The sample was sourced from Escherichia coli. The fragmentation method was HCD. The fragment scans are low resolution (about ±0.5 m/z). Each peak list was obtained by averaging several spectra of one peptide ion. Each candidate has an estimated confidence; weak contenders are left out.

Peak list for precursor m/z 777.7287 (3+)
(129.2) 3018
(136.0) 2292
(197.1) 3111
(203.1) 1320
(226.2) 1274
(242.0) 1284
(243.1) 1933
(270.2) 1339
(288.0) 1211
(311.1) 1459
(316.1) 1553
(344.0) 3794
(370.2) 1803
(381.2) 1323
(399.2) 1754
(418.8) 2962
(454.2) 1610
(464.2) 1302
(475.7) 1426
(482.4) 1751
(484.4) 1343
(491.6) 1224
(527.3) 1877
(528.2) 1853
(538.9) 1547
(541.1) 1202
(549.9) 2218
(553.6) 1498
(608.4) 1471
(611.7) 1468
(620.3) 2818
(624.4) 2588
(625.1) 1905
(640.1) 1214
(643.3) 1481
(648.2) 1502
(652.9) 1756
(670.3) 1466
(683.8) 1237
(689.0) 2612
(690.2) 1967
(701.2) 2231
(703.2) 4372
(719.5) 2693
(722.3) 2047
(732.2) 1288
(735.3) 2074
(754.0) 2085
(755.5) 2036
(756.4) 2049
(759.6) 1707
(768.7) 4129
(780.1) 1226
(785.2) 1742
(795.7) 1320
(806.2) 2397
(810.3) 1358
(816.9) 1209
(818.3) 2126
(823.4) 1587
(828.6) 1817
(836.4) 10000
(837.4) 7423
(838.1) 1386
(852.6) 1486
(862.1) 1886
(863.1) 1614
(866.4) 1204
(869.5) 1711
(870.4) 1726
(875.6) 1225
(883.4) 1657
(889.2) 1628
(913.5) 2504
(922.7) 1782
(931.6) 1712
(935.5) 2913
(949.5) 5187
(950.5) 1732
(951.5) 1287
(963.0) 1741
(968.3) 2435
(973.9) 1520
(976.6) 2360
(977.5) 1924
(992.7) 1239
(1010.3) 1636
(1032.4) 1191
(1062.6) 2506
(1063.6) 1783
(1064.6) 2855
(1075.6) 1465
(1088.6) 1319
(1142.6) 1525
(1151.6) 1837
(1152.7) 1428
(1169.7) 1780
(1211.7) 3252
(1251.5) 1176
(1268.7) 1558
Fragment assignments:
624.4 y5
836.4 y7
418.8 y7 2+
949.5 y8
1062.6 y9
625.1 y11 2+
270.2 b3
399.2 b4
527.3 b5
869.5 b9
722.3 y6-NH3
129.2 a2 or y1-H2O
136.0 imm. Y
950.5 y8 iso1
1063.6 y9 iso1
Peptide: GVLEQAGVN[Deamidated]VDSVILPDGEQYK
Reliability: firm, 99%
Alternative assignments: -
PTMs: deamidation on N9 | Monoisotopic mass: 2330.1642 Da | Explained intensity: 21% | Protein match: 3-dehydroquinate synthase (aroB, P07639) | Protein positions: 55-76 | Organism: Escherichia coli | Residues the ladder does not order: G1-L3, A6-N9, V10-D11, S12-V13, P16-D17, G18-K22